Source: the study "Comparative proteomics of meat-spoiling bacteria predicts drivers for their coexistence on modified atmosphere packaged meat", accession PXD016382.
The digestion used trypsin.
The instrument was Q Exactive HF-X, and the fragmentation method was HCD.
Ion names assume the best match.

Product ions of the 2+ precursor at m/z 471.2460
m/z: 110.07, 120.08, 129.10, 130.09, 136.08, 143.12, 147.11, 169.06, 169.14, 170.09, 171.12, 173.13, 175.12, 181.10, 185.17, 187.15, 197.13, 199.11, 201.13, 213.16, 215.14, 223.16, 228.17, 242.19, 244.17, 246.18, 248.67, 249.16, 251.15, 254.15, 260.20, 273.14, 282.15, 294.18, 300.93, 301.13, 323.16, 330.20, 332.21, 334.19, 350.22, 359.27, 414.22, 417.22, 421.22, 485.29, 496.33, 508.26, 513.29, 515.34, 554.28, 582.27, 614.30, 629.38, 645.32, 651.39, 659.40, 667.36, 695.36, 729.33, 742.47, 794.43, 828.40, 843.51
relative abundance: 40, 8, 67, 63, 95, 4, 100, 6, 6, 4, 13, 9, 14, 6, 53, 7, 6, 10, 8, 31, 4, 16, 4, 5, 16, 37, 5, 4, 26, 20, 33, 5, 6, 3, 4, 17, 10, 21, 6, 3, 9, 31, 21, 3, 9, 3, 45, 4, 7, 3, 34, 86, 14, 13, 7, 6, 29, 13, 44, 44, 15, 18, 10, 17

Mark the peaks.
m/z 120.08: Imm-F
m/z 136.08: Imm-Y
m/z 175.12: y1
m/z 185.17: a2
m/z 213.16: b2
m/z 614.30: y4
m/z 729.33: y5
m/z 828.40: y6

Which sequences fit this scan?
1. LVDFYER [95%]
Probably mixed in: PTINQLVR/2 at m/z 470.79, with b2 199.11, y4 515.34, y5 629.38, y6 742.47, y7 843.51